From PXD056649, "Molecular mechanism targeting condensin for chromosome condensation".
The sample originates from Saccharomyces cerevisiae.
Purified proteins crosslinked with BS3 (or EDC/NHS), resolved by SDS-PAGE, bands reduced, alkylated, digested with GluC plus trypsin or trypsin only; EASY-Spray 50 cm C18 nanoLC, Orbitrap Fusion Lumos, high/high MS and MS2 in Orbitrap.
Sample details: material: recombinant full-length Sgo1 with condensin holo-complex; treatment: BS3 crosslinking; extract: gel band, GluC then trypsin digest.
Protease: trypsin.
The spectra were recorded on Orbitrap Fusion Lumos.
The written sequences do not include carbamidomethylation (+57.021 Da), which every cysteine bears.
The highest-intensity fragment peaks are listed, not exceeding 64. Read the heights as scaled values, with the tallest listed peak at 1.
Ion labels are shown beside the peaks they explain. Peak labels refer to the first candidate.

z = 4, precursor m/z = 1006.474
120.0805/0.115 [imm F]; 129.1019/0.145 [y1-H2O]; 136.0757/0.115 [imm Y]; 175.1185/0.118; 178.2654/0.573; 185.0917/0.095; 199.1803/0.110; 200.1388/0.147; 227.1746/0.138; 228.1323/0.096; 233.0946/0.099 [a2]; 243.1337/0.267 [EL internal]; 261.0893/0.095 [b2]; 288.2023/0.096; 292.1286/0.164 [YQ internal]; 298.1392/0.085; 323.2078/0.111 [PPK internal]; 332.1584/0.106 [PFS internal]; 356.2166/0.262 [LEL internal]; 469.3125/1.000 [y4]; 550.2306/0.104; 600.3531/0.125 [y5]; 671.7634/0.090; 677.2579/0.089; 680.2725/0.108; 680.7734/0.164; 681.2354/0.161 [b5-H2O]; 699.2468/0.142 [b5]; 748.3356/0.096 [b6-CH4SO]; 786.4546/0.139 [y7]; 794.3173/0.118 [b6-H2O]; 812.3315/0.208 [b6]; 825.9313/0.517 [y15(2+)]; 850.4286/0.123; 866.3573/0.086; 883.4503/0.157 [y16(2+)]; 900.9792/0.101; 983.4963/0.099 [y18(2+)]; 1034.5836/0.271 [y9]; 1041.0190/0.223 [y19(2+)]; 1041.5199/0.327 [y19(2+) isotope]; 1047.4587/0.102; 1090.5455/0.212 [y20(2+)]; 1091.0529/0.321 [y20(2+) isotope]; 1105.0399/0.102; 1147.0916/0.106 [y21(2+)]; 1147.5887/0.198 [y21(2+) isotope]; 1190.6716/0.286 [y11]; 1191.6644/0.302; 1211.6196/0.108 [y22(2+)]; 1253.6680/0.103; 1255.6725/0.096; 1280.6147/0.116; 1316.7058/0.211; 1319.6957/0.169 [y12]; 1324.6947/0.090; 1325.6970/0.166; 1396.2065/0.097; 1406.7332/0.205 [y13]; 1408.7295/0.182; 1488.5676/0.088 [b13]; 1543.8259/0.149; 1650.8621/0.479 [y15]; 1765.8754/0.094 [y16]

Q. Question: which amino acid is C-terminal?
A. It is lysine (K).

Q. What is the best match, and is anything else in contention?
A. EMYQM(ox)ITM(ox)GGNAELELVDSLDPFSEGVTFSVMPPKK - 95%

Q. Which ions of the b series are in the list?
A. b2, b5, b6 and b13.